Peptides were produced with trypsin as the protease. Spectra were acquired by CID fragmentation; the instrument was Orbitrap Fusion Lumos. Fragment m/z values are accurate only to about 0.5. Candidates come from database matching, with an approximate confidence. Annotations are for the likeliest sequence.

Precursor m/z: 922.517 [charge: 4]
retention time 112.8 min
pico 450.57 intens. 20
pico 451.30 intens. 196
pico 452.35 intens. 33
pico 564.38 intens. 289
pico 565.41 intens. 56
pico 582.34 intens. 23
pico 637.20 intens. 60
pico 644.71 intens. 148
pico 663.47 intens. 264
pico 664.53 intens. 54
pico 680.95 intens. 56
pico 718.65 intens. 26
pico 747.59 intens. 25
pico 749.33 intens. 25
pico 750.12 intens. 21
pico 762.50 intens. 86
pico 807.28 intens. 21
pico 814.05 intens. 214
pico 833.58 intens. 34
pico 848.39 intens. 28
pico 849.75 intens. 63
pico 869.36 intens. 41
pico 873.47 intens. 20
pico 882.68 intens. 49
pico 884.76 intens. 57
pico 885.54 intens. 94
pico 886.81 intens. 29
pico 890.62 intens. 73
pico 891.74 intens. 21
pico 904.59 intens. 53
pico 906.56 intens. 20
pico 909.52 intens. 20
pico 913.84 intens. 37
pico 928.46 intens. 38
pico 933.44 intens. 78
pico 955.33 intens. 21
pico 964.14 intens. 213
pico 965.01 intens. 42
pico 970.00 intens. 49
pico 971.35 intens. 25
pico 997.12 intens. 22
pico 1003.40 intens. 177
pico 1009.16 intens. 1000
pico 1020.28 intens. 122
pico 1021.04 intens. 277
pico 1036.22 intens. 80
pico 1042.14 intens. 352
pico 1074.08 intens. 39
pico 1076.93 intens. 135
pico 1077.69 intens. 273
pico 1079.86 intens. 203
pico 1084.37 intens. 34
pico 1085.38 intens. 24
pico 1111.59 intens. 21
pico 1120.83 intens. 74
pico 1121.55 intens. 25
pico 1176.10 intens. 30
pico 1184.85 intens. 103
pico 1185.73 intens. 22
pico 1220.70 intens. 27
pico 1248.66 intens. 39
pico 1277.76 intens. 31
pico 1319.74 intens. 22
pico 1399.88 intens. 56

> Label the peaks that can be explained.
451.30 = y1 +K(tmtpro); 564.38 = y2 +L; 663.47 = y3 +V; 762.50 = y4 +V; 890.62 = y5 +Q; 1248.66 = y8 +DNE; 1319.74 = y9 +A; 644.71 = b9(2+); 814.05 = b12(2+) +PLE; 928.46 = b15(2+) +AAS; 964.14 = b16(2+) +A; 1021.04 = b17(2+) +I; 1076.93 = b18(2+) +L; 1120.83 = b19(2+) +S; 1184.85 = b20(2+) +Q; 1277.76 = b22(2+) +AD; 1042.14 = b27(3+); 452.35 = y1+i; 565.41 = y2+i; 664.53 = y3+i; 891.74 = y5+i

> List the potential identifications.
(tmtpro)-SPASIEELRPLEAASAILSQADNEQVVLK(tmtpro)
Match confidence: 99%

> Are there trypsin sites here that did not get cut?
Missed cleavages: none.

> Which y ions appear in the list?
y1, y2, y3, y4, y5, y8 and y9.

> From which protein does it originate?
Guanine nucleotide-binding protein-like 3 (Gnl3, Q8CI11), residues 319 to 347.

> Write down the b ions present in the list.
b9, b12, b15, b16, b17, b18, b19, b20, b22 and b27.